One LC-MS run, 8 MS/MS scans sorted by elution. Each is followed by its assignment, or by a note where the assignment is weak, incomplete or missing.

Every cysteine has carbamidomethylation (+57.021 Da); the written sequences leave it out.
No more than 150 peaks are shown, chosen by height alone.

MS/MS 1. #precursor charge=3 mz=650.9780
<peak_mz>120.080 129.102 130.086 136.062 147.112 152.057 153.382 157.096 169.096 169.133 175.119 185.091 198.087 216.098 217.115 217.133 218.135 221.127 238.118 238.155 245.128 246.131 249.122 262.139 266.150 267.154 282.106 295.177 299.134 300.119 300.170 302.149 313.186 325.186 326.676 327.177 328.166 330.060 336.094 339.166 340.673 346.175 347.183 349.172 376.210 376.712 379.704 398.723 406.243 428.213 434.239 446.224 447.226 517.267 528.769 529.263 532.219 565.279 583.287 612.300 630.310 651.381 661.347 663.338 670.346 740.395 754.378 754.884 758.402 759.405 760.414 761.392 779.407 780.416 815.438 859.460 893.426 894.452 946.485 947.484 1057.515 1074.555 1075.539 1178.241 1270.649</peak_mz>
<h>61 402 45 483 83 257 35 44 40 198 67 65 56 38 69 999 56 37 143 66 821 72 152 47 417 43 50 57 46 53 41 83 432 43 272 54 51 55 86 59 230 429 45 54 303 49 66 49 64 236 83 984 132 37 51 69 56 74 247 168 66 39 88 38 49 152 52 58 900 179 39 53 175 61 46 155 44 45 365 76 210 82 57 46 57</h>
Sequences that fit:
* PFTPAS(ph)PVQSTPSKPSDK (0.99)
Precursor mass error: -0.7 ppm
Ion assignments: 147.112 y1, 262.139 y2, 349.172 y3, 446.224 y4, 661.347 y6, 758.402 y7, 379.704 y7++, 859.460 y8, 946.485 y9, 1074.555 y10, 1270.649 y12, 245.128 b2, 346.175 b3, 129.102 y1-H2O, 130.086 y1-NH3, 428.213 y4-H2O, 740.395 y7-H2O, 1057.515 y10-NH3, 528.769 y10-H2O++, 529.263 y10-NH3++, 670.346 y13-H3PO4++, 754.378 y15-H3PO4++, 328.166 b3-H2O, 583.287 b6-H3PO4, 779.407 b8-H3PO4, 217.133 a2, 157.096 int. PS-CO, 169.096 int. PA, 185.091 int. PS, 198.087 int. QS-H2O, 216.098 int. QS, 221.127 int. FT-CO, 249.122 int. FT, 282.106 int. PSD-H2O, 295.177 int. PSK-H2O, 300.119 int. PSD, 313.186 int. PSK, 325.186 int. PVQ, 336.094 int. PAS(ph), 532.219 int. PAS(ph)PV, 612.300 int. PSKPSD, 120.080 imm F, 218.135 a2 iso1, 246.131 b2 iso1, 347.183 b3 iso1, 447.226 y4 iso1, 754.884 y15-H3PO4++ iso1, 759.405 y7 iso1, 760.414 y7 iso2, 780.416 b8-H3PO4 iso1, 947.484 y9 iso1

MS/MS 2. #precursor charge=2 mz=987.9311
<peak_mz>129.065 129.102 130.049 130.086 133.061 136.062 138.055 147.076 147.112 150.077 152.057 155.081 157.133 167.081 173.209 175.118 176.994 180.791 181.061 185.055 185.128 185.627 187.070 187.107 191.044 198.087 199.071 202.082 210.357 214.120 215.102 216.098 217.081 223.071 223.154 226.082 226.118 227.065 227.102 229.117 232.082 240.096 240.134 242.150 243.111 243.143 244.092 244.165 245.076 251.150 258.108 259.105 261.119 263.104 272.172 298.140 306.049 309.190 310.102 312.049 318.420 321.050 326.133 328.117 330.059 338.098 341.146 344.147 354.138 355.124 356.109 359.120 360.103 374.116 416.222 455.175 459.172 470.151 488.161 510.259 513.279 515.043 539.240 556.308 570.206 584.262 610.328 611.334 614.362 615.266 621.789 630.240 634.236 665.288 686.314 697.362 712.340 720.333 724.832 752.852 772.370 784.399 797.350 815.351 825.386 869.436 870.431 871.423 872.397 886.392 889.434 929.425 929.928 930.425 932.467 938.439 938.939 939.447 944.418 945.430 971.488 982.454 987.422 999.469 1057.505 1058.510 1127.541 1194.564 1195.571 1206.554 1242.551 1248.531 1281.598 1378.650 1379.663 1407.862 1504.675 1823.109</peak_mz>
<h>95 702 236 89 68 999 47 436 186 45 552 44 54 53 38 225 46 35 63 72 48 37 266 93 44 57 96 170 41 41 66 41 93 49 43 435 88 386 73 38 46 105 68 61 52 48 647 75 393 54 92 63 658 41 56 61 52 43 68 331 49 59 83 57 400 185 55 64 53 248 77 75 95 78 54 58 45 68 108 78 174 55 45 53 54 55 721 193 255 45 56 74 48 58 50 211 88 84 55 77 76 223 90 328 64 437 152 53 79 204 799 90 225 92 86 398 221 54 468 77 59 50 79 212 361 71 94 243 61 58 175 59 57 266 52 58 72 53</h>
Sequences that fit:
* NSGLGS(ph)PSHLCSSPPGPSR at M+1 (0.98)
Ion assignments: 175.118 y1, 416.222 y4, 513.279 y5, 610.328 y6, 697.362 y7, 784.399 y8, 944.418 y9, 1057.505 y10, 1194.564 y11, 1281.598 y12, 1378.650 y13, 202.082 b2, 259.105 b3, 752.852 y15-H3PO4++, 185.055 b2-NH3, 630.240 b12-H2O++, 938.439 p-H3PO4++, 987.422 p++, 611.334 y6 iso1, 938.939 p-H3PO4++ iso1, 939.447 p-H3PO4++ iso2, 945.430 y9 iso1, 1058.510 y10 iso1, 1195.571 y11 iso1, 1379.663 y13 iso1

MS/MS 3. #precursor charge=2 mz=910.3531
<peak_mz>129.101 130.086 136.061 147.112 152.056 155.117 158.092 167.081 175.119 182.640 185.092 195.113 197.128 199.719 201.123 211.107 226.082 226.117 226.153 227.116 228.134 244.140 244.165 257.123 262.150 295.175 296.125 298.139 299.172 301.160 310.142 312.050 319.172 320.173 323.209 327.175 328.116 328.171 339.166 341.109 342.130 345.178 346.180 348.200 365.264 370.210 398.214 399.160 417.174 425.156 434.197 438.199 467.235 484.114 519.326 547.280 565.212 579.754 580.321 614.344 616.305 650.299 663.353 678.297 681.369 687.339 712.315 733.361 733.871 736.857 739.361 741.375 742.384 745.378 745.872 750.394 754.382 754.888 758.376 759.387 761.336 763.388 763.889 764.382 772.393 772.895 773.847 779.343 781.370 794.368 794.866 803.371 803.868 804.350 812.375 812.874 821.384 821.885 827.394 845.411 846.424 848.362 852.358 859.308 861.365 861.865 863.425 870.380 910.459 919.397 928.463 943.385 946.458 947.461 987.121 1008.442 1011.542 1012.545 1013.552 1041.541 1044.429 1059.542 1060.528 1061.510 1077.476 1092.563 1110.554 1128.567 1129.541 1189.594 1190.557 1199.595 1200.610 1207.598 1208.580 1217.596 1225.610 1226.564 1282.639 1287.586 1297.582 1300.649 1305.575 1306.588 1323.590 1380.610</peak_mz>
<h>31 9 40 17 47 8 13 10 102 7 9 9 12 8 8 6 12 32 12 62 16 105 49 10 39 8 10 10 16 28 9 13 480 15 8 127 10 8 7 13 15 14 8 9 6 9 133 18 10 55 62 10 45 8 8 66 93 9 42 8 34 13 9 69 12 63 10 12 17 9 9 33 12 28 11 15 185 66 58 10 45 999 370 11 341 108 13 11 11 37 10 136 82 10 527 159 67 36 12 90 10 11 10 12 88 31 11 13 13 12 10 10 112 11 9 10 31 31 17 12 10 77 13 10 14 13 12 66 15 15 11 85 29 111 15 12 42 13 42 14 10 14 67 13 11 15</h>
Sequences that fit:
* SRT(ph)AS(ph)LTSAAS(ph)IDGSR (0.95)
* S(ph)RTAS(ph)LTSAAS(ph)IDGSR (0.05)
Precursor mass error: -1.9 ppm
Ion assignments, assuming the first: 175.119 y1, 262.150 y2, 319.172 y3, 434.197 y4, 547.280 y5, 943.385 y9, 1044.429 y10, 244.140 b2, 425.156 b3, 158.092 y1-NH3, 301.160 y3-H2O, 417.174 y4-NH3, 616.305 y6-H3PO4, 687.339 y7-H3PO4, 758.376 y8-H3PO4, 845.411 y9-H3PO4, 946.458 y10-H3PO4, 1059.542 y11-H3PO4, 1297.582 y13-H3PO4, 227.116 b2-NH3, 327.175 b3-H3PO4, 398.214 b4-H3PO4, 565.212 b5-H3PO4, 678.297 b6-H3PO4, 779.343 b7-H3PO4, 859.308 b7-H2O, 1008.442 b10-H3PO4, 861.365 p-H3PO4++, 320.173 y3 iso1, 861.865 p-H3PO4++ iso1, 947.461 y10-H3PO4 iso1

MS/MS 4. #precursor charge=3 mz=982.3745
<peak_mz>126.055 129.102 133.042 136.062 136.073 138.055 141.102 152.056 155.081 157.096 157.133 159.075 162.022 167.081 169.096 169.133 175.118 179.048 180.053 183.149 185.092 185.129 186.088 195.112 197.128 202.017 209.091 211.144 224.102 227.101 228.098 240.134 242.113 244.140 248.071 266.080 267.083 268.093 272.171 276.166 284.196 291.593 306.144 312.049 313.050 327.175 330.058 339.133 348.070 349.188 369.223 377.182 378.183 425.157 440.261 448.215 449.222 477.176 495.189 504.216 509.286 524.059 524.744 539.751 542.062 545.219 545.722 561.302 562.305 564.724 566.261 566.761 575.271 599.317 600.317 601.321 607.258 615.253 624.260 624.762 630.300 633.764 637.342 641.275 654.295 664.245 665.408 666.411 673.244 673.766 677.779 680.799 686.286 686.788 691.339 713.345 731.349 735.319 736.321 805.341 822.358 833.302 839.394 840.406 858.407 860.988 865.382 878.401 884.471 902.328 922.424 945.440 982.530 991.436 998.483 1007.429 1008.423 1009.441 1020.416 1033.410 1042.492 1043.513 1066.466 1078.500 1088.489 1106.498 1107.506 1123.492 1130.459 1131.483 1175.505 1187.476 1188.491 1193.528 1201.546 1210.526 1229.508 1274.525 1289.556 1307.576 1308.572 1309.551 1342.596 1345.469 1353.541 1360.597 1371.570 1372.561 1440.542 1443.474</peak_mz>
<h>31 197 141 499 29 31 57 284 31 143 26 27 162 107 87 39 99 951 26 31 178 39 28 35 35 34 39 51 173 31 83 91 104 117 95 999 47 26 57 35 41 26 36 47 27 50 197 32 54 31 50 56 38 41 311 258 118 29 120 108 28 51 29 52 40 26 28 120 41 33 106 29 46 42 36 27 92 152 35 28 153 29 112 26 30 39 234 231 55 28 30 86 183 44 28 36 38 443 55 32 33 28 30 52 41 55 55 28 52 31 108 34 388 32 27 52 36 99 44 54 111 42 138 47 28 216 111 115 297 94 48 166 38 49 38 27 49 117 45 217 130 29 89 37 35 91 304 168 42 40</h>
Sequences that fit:
* S(ph)RTLS(ph)QSS(ph)ESGTLPSGPPGHTM(ox)EVSC (0.20)
* SRT(ph)LS(ph)QSS(ph)ESGTLPSGPPGHTM(ox)EVSC (0.20)
* SRT(ph)LS(ph)QSSES(ph)GTLPSGPPGHTM(ox)EVSC (0.15)
* S(ph)RTLS(ph)QSSES(ph)GTLPSGPPGHTM(ox)EVSC (0.10)
* something unlisted (0.35)
Ion assignments, assuming the first: 179.048 y1, 266.080 y2, 1033.410 y9, 1130.459 y10, 1187.476 y11, 1274.525 y12, 1371.570 y13, 686.286 y13++, 865.382 y17++, 425.157 b3, 833.302 b6, 248.071 y2-H2O, 1066.466 y10-CH4SO, 1123.492 y11-CH4SO, 1307.576 y13-CH4SO, 1353.541 y13-H2O, 327.175 b3-H3PO4, 440.261 b4-H3PO4, 607.258 b5-H3PO4, 735.319 b6-H3PO4, 822.358 b7-H3PO4, 902.328 b7-H2O, 1443.474 b12-H2O, 224.102 int. PSG-H2O, 242.113 int. PSG, 133.042 imm C(cam), 180.053 y1 iso1, 267.083 y2 iso1, 686.788 y13++ iso1, 736.321 b6-H3PO4 iso1, 1308.572 y13-CH4SO iso1

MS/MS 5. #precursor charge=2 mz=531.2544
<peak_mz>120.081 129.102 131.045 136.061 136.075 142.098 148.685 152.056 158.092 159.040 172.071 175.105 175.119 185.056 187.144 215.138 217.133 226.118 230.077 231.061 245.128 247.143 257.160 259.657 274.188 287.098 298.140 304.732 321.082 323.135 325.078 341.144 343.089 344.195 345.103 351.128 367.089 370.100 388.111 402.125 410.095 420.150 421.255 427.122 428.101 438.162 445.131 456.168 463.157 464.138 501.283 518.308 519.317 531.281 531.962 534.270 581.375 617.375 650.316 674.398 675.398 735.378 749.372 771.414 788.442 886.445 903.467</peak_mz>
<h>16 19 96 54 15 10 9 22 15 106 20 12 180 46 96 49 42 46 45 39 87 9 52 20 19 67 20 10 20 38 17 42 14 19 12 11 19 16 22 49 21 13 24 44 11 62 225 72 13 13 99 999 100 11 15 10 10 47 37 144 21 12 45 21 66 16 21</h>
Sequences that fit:
* (carb)-DDNGVPFVR (0.90)
Precursor mass error: +0.4 ppm
Ion assignments: 175.119 y1, 274.188 y2, 421.255 y3, 518.308 y4, 259.657 y4++, 617.375 y5, 674.398 y6, 788.442 y7, 903.467 y8, 159.040 b1, 388.111 b3, 445.131 b4, 158.092 y1-NH3, 257.160 y2-NH3, 501.283 y4-NH3, 771.414 y7-NH3, 886.445 y8-NH3, 370.100 b3-H2O, 427.122 b4-H2O, 428.101 b4-NH3, 131.045 a1, 172.071 int. NG, 217.133 int. PF-CO, 230.077 int. DN, 245.128 int. PF, 247.143 int. FV, 287.098 int. DNG, 344.195 int. VPF, 120.081 imm F, 675.398 y6 iso1

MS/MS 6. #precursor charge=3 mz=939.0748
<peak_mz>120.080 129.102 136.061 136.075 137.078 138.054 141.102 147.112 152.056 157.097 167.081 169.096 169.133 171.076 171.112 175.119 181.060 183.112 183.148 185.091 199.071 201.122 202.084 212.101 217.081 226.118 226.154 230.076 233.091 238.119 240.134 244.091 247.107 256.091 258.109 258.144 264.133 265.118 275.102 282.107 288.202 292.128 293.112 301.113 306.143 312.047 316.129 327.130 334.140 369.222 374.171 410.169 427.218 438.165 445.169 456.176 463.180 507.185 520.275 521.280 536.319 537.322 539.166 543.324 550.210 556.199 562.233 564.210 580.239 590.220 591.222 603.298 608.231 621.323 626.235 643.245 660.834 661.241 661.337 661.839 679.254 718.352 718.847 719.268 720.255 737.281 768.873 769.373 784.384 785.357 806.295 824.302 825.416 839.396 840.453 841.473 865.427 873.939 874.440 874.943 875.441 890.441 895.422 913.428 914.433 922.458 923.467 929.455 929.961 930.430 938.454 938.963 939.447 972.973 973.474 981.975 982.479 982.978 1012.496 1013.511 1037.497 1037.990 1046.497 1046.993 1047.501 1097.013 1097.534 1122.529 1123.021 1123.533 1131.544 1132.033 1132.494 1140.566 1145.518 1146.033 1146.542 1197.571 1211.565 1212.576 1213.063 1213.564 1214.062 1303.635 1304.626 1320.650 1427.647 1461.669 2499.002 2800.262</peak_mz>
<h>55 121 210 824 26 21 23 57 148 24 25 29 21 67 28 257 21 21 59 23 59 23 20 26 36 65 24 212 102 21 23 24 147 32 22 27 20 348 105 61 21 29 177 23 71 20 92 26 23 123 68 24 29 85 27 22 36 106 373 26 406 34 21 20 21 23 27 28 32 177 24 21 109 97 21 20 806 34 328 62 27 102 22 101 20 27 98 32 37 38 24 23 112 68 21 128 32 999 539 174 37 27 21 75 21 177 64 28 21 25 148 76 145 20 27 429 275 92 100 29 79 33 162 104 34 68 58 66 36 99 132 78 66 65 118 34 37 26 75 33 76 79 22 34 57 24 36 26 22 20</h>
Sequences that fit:
* EYYSTESEPLT(ph)N(deam)GGQRPSSDTFLR (0.90)
Precursor mass error: +0.1 ppm
Ion assignments: 175.119 y1, 288.202 y2, 536.319 y4, 825.416 y7, 922.458 y8, 1320.650 y12, 660.834 y12++, 718.352 y13++, 293.112 b2, 456.176 b3, 1303.635 y12-NH3, 929.455 y17-H3PO4++, 972.973 y18-H3PO4++, 1037.497 y19-H3PO4++, 1131.544 y21-H3PO4++, 1213.063 y22-H3PO4++, 275.102 b2-H2O, 438.165 b3-H2O, 265.118 a2, 230.076 int. N(deam)GG, 427.218 int. SEPL, 507.185 int. PLT(ph)N(deam), 120.080 imm F, 136.075 imm Y, 137.078 imm Y iso1, 537.322 y4 iso1, 661.337 y12++ iso1, 661.839 y12++ iso2, 923.467 y8 iso1, 929.961 y17-H3PO4++ iso1, 973.474 y18-H3PO4++ iso1, 1037.990 y19-H3PO4++ iso1, 1213.564 y22-H3PO4++ iso1, 1214.062 y22-H3PO4++ iso2

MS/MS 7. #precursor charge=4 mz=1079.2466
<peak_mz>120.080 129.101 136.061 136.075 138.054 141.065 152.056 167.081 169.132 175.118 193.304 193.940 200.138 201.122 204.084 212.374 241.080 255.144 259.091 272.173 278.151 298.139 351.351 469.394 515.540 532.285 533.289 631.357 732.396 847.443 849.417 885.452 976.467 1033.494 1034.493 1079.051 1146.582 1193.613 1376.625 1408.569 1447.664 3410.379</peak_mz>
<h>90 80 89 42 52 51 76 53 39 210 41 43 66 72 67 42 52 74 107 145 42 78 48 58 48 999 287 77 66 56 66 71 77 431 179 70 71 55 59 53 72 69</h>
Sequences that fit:
* DS(ph)ILHLHSPTQVDSGITDN(deam)GGGTLDVNIDDIGEDTVPYPR (0.65)
* DS(ph)ILHLHSPTQVDSGITDNGGGTLDVN(deam)IDDIGEDTVPYPR (0.10)
* something unlisted (0.25)
Ion assignments, assuming the first: 175.118 y1, 272.173 y2, 532.285 y4, 631.357 y5, 732.396 y6, 847.443 y7, 976.467 y8, 1033.494 y9, 1146.582 y10, 1376.625 y12, 255.144 y2-NH3, 298.139 b3-H3PO4, 885.452 b8-H3PO4, 201.122 int. TV, 136.075 imm Y, 533.289 y4 iso1, 1034.493 y9 iso1

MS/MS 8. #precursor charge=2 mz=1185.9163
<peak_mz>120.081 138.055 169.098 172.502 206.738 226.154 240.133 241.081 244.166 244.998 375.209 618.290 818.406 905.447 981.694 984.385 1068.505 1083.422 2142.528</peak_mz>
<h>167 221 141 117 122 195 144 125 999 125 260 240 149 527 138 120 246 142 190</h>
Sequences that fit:
* S(ph)VAS(ph)NQS(ph)EMEYSSLQDMPK (0.85)
* something unlisted (0.15)
Precursor mass error: -2.3 ppm
Ion assignments: 244.166 y2, 375.209 y3, 618.290 y5, 818.406 y7, 905.447 y8, 1068.505 y9, 226.154 y2-H2O, 169.098 b2-H3PO4, 240.133 b3-H3PO4

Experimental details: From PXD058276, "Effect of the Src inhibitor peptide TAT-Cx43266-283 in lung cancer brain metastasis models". Origin (species): Mus musculus. The study tests whether the Src inhibitor peptide TAT-Cx43266-283 acts against lung cancer brain metastasis, using cancer stem cells from the murine LLC lung cancer line in vitro and as intracranial implants in immunocompetent mice. Phosphoproteomics of cells or brain tumour tissue was used to find signalling pathways changed by the peptide. Lysis in 8 M urea/HEPES with phosphatase inhibitors, reduction with DTT, alkylation with iodoacetamide, immobilized trypsin digestion, AssayMAP Bravo desalting and TiO2 phosphopeptide enrichment; LC-MS/MS on a Q Exactive. For digestion, trypsin was used. Instrument: Q Exactive.